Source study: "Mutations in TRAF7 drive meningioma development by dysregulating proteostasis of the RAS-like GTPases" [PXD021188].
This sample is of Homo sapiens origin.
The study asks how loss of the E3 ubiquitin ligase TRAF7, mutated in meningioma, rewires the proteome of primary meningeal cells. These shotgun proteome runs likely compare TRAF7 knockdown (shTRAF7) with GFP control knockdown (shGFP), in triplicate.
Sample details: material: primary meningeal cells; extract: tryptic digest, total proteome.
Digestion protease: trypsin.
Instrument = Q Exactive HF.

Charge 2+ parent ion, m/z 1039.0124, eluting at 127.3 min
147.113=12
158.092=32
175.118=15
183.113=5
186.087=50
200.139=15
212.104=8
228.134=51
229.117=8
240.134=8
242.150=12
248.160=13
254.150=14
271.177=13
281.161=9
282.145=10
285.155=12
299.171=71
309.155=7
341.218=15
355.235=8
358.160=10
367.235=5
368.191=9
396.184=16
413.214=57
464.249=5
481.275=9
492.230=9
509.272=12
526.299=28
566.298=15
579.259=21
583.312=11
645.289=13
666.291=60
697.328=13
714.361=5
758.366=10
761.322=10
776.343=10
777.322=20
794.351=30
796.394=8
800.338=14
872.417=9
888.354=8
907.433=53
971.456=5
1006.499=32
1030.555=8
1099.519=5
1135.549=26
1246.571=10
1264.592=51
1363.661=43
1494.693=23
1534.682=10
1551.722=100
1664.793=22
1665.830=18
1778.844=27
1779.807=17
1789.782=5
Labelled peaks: y1+ (147.11), a2+ (158.09), b2+ (186.09), LN-CO internal (200.14), LN internal (228.13), VE internal (229.12), LQ internal (242.15), y2+ (248.16), a3+ (271.18), b3-H2O+ (281.16), b3-NH3+ (282.15), NIG internal (285.16), b3+ (299.17), LNI internal (341.22), VEE internal (358.16), b4-NH3+ (396.18), b4+ (413.21), y4+ (492.23), b5-NH3+ (509.27), b5+ (526.30), b6-NH3+ (566.30), y5+ (579.26), b6+ (583.31), y6+ (666.29), b7-NH3+ (697.33), b7+ (714.36), y7-H2O+ (776.34), y7-NH3+ (777.32), y7+ (794.35), b8-NH3+ (796.39), y8+ (907.43), y9+ (1006.50), y10+ (1135.55), y11-H2O+ (1246.57), y11+ (1264.59), y12+ (1363.66), y13+ (1494.69), y14-NH3+ (1534.68), y14+ (1551.72), y15+ (1664.79), y16+ (1778.84)
Best match: NALNIGMVEEVLQSSDETK, 0.99
Share of listed intensity explained: 83%; Bonds covered: 16 of 18; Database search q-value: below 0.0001; Organism: Homo sapiens; Neutral mass: 2076.010 Da; Order not fixed by the main ion series: N1-A2, D16-E17